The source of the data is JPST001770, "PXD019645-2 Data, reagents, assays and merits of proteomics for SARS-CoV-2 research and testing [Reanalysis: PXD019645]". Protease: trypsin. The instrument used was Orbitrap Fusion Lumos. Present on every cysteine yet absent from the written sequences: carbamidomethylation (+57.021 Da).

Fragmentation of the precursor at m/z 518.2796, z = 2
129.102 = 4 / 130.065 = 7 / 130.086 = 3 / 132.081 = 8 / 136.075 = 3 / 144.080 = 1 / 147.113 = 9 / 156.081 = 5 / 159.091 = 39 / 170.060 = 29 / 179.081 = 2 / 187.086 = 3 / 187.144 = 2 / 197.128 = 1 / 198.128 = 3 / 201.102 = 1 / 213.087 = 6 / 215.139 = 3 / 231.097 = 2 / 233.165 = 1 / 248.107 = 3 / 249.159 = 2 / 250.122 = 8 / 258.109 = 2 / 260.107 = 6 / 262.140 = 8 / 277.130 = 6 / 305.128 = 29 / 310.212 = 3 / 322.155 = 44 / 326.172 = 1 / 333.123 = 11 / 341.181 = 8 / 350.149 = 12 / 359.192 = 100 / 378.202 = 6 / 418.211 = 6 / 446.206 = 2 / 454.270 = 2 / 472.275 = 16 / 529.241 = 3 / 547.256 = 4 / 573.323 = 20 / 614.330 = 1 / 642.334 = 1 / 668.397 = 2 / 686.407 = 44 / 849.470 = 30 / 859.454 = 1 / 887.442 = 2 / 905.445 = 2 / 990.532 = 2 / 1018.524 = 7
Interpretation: WYITLPDK
How sure: 99%
Lower-ranked matches: n/a
Mods: none
Share of listed intensity explained: 69%
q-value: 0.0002
Precursor neutral mass: 1034.545 Da
Residues whose order the peaks leave open: none
Matched peaks: 129.102: y1-H2O, 130.086: y1-NH3, 136.075: immonium Y, 147.113: y1, 159.091: immonium W, 187.144: internal IT-CO, 197.128: internal IT-H2O, 213.087: internal PD, 215.139: internal IT, 262.140: y2, 322.155: a2, 326.172: internal LPD, 341.181: y3-H2O, 350.149: b2, 359.192: y3, 378.202: internal YIT, 454.270: y4-H2O, 472.275: y4, 573.323: y5, 668.397: y6-H2O, 686.407: y6, 849.470: y7